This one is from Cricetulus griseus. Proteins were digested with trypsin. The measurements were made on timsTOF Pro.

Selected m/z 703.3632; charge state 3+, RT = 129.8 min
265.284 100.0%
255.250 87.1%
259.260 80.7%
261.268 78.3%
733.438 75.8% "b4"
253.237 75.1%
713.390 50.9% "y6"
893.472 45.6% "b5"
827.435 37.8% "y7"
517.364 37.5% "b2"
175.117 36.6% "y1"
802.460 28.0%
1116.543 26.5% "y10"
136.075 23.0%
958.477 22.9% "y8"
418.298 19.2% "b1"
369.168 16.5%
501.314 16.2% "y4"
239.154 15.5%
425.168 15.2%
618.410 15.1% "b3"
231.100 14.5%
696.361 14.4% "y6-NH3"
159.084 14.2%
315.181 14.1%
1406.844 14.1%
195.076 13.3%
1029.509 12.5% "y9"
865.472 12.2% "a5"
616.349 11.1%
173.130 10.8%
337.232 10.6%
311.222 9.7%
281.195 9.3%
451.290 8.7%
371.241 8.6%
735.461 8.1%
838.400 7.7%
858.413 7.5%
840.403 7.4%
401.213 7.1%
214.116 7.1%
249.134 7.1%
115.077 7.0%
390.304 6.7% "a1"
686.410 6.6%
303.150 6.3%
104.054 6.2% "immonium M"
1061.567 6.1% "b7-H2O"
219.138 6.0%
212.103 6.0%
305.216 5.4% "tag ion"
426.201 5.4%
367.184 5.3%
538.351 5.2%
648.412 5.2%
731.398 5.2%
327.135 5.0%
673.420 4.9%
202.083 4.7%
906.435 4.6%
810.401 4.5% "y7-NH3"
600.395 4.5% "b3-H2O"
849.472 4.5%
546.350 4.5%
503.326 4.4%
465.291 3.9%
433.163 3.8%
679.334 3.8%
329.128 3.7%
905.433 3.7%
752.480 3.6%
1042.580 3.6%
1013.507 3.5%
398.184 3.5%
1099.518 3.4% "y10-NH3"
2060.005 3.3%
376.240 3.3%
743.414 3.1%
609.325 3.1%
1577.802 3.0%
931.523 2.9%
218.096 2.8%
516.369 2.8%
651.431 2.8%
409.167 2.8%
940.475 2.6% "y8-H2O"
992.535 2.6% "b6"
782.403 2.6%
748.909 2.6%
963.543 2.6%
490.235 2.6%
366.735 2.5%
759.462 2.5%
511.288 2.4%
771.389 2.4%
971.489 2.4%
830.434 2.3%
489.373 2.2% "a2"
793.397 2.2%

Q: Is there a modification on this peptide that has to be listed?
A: Yes. Modification(s): a TMTpro tag on the N-terminus and carbamidomethylation on C5.

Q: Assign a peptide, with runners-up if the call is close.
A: [TMTpro]-LVTDC[Carbamidomethyl]VSAMNPDNVLR
Posterior probability: 99%
Lower-ranked matches: none

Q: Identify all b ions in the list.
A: b1, b2, b3, b4, b5 and b6.

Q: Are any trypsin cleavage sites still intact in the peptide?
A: None present.

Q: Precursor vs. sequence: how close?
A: Error in ppm: -2.3 (calculated m/z 703.3648).

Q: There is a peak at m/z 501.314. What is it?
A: What appears at m/z 501.314 is y4, namely the last 4 residues (NVLR), charge 1+.